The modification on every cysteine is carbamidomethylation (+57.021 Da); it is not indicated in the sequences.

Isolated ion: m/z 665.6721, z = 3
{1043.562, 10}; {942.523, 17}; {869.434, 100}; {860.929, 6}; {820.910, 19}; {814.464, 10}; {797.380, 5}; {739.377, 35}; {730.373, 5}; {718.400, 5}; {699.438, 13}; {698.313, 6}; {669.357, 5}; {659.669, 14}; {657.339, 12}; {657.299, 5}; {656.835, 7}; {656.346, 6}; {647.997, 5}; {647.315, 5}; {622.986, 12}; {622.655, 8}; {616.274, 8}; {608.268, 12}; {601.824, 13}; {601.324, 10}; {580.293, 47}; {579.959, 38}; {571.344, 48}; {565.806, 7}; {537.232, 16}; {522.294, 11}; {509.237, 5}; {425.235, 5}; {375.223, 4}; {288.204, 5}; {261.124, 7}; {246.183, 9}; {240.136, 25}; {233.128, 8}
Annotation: 233.128 [internal-PY-CO]; 240.136 [b(2)-H2O]; 246.183 [y(2)]; 261.124 [internal-PY]; 375.223 [y(3)]; 522.294 [y(10)++]; 537.232 [internal-PYFE]; 565.806 [y(11)++]; 571.344 [y(5)]; 579.959 [y(16)+++]; 580.293 [y(16)+++ M+1]; 601.324 [y(12)++]; 601.824 [y(12)++ M+1]; 608.268 [internal-PYFEA]; 622.655 [y(17)+++]; 622.986 [y(17)+++ M+1]; 647.315 [b(5)-H2O]; 656.835 [y(13)-H2O++]; 659.669 [p-H2O+++]; 699.438 [y(6)]; 730.373 [y(14)-H2O++]; 739.377 [y(14)++]; 814.464 [y(7)]; 820.910 [y(15)++]; 860.929 [y(16)-NH3++]; 869.434 [y(16)++]; 942.523 [y(9)]; 1043.562 [y(10)]
Best hit: EKPYFEASTGADKPVEVK (confidence 0.99)
Mods: none | Theoretical neutral mass: 1993.9997 Da | Backbone bonds with an ion: 13 of 17 | Observed mass: 1993.994 Da

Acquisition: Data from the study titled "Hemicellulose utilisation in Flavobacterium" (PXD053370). The sample material stems from Flavobacterium sp. F52. Whole-cell proteomics of Flavobacterium strains grown on xyloglucan versus glucose as sole carbon source to identify the machinery for xyloglucan utilisation. Triplicate cultures were compared by label-free quantification, revealing an induced polysaccharide utilisation locus (XyGUL). Sample conditions: strain: DSM2064 (UW101); material: whole cells; medium: minimal A medium with xyloglucan. The digesting enzyme was trypsin. Instrument for these spectra: Orbitrap Fusion.